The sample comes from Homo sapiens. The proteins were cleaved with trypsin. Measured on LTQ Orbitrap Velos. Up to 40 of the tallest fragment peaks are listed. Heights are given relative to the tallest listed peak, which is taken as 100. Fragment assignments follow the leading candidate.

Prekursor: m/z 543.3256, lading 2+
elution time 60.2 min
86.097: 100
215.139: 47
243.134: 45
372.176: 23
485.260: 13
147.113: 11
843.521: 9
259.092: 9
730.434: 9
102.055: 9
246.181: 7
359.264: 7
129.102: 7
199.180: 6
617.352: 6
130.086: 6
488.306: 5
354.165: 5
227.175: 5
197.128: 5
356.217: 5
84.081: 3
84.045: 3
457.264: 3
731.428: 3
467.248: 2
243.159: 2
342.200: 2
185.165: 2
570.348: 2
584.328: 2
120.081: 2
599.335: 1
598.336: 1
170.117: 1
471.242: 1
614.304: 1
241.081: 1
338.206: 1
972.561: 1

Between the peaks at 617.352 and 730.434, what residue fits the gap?
The difference is 113.082, which corresponds to leucine or isoleucine (L/I), residue mass 113.084.

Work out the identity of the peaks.
84.045: E-H2O immonium; 84.081: K-NH3 immonium; 86.097: L/I immonium; 102.055: E immonium; 129.102: y1-H2O; 130.086: y1-NH3; 147.113: y1; 199.180: internal IL-CO; 215.139: a2; 227.175: internal IL; 241.081: internal EE-H2O; 243.134: b2; 246.181: y2; 259.092: internal EE; 338.206: b3-H2O; 342.200: internal ELV; 354.165: internal LEE-H2O; 356.217: b3; 359.264: y3; 372.176: internal LEE; 471.242: internal EELV; 485.260: internal EILE; 488.306: y4; 599.335: y5-H2O; 617.352: y5; 730.434: y6; 843.521: y7; 972.561: y8

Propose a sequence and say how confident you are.
LEILEELVK
Est. probability: 99%

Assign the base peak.
The peak at m/z 86.097 is the ion L/I immonium, which here means the immonium ion of leucine or isoleucine.